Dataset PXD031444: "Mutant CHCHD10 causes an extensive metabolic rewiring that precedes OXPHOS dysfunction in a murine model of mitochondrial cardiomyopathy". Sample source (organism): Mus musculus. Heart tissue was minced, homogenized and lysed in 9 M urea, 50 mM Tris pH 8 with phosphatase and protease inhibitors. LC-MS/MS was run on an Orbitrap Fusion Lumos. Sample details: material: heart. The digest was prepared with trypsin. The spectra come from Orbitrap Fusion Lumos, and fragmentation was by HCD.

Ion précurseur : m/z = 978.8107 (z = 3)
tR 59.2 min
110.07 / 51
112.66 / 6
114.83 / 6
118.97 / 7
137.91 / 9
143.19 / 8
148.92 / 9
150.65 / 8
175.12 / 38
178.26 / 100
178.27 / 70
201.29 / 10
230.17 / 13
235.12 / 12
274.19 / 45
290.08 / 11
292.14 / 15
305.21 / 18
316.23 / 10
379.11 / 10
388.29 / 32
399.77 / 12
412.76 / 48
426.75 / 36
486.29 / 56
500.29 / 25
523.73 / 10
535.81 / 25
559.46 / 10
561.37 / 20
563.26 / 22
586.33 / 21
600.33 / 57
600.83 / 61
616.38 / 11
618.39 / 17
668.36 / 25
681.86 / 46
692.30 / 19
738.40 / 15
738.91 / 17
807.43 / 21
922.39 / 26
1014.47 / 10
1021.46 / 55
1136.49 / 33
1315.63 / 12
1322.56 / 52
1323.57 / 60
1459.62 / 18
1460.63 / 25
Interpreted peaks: 110.07 imm H; 175.12 y1; 235.12 int. PH; 274.19 y2; 290.08 int. EC[Carbamidomethyl]; 292.14 int. GPH; 305.21 whole tag; 426.75 b5++; 500.29 b6++; 535.81 b7++; 561.37 b2; 563.26 y4; 600.33 b8++; 600.83 b8++ M+1; 618.39 b3; 681.86 b9++; 692.30 y5; 738.40 b10++; 738.91 b10++ M+1; 922.39 y7; 1021.46 y8; 1136.49 y9; 1322.56 y10; 1323.57 y10 M+1; 1459.62 y11; 1460.63 y11 M+1
Likeliest peptide: [TMTpro]-KQGPHFAEYLHWDVTEEC[Carbamidomethyl]EVR (good) / K[TMTpro]QGPHFAEYLHWDVTEEC[Carbamidomethyl]EVR (speculative)
The doubt is over which residue is modified.
Modifications: a TMTpro tag on the N-terminus and carbamidomethylation on C18; Chemical formula: C125[13C]7H193N33[15N]2O39S; Monoisotopic mass: 2933.4091 Da; Precursor error: +0.4 ppm; Bonds covered: 16 of 20; Source protein: Myomesin 2 (Myom2, Q14BI5); Measured neutral mass: 2933.410 Da; Order taken from the database: K1-Q2, P4-H5, T15-E16, C18-E19